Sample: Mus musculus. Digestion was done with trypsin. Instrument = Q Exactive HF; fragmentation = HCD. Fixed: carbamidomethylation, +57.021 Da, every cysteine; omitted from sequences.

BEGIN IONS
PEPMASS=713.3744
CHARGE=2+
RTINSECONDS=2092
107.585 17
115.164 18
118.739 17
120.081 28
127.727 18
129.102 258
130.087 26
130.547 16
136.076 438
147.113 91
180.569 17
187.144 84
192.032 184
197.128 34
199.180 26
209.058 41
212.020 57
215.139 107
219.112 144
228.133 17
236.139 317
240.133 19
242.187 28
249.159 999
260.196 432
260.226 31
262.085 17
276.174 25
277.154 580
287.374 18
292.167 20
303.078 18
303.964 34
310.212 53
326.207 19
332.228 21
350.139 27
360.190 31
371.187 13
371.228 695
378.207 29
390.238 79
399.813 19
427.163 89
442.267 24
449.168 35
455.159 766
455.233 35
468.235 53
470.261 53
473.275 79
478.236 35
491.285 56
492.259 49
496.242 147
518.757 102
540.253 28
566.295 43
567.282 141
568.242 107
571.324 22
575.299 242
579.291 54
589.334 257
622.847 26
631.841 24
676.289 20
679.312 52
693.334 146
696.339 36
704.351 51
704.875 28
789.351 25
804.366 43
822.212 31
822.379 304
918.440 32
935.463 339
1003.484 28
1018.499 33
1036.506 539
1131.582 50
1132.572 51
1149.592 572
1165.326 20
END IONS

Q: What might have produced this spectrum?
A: YILTLENSCGKK
How sure: confident

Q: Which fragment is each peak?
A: 147.113 [y1 +K], 332.228 [y3 +GK], 492.259 [y4 +C], 579.291 [y5 +S], 693.334 [y6 +N], 822.379 [y7 +E], 935.463 [y8 +L], 468.235 [y8++], 1036.506 [y9 +T], 518.757 [y9++], 1149.592 [y10 +L], 575.299 [y10++], 631.841 [y11++ +I], 277.154 [b2 +YI], 390.238 [b3 +L], 491.285 [b4 +T], 129.102 [y1-H2O], 130.087 [y1-NH3], 804.366 [y7-H2O], 918.440 [y8-NH3], 1018.499 [y9-H2O], 1131.582 [y10-H2O], 1132.572 [y10-NH3], 566.295 [y10-H2O++], 473.275 [b4-H2O], 249.159 [a2], 187.144 [LT-CO internal], 197.128 [LT-H2O internal], 215.139 [LT internal], 136.076 [immonium Y]

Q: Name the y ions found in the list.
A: y1, y3, y4, y5, y6, y7, y8, y9, y10 and y11.

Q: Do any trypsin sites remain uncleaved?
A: 1; cleavage was missed after K11.